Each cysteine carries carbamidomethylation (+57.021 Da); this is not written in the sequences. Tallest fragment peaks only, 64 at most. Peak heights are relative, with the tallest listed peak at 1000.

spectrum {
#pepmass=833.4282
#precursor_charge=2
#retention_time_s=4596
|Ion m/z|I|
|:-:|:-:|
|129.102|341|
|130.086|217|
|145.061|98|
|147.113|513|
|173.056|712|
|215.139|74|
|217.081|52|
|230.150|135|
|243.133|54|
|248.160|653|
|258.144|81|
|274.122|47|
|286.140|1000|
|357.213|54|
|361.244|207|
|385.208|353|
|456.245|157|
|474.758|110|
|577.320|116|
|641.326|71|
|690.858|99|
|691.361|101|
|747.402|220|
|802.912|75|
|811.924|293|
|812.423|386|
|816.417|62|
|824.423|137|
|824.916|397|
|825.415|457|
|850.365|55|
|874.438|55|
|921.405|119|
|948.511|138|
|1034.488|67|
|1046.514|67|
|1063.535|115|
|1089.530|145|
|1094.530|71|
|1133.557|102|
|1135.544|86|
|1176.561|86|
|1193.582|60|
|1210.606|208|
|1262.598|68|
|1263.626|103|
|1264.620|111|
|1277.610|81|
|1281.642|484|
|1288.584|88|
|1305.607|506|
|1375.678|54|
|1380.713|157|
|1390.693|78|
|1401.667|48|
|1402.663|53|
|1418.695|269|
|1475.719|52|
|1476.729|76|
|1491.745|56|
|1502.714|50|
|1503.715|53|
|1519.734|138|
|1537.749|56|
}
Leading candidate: [Carbamyl]-ELVAFDRSQSELTK [highly likely, 90%]
Elemental formula: C71H116N20O26; Matched intensity: 85%; Cleavages seen: 12 of 13; Neutral mass: 1664.842 Da; Order taken from the database: S8-Q9
Annotation:
y1-H2O	129.102
y1-NH3	130.086
a1	145.061
y1	147.113
b1	173.056
LT internal	215.139
SE internal	217.081
y2-H2O	230.150
EL internal	243.133
y2	248.160
a2	258.144
b2	286.140
a3	357.213
y3	361.244
b3	385.208
b4	456.245
y8++	474.758
y5	577.320
y11++	641.326
y12++	690.858
y12++ 13C	691.361
y13++	747.402
p-H2O++	824.423
p-NH3++	824.916
p-NH3++ 13C	825.415
b7	874.438
y8	948.511
y9-NH3	1046.514
y9	1063.535
b9	1089.530
b10	1176.561
y10-NH3	1193.582
y10	1210.606
y11-H2O	1263.626
y11-NH3	1264.620
a11	1277.610
y11	1281.642
b11-NH3	1288.584
b11	1305.607
y12	1380.713
a12	1390.693
b12-NH3	1401.667
b12-NH3 13C	1402.663
b12	1418.695
a13	1491.745
b13-NH3	1502.714
b13-NH3 13C	1503.715
b13	1519.734

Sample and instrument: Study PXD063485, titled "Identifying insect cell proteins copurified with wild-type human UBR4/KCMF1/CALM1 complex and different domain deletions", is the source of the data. The sample was taken from Trichoplusia ni. The sample: strain: High Five cells; material: purified recombinant human UBR4/KCMF1/CALM1 complex with copurified insect proteins; extract: HisTrap affinity and size-exclusion purification. Digestion protease: trypsin. Instrument: Orbitrap Exploris 480 (fragmentation by HCD).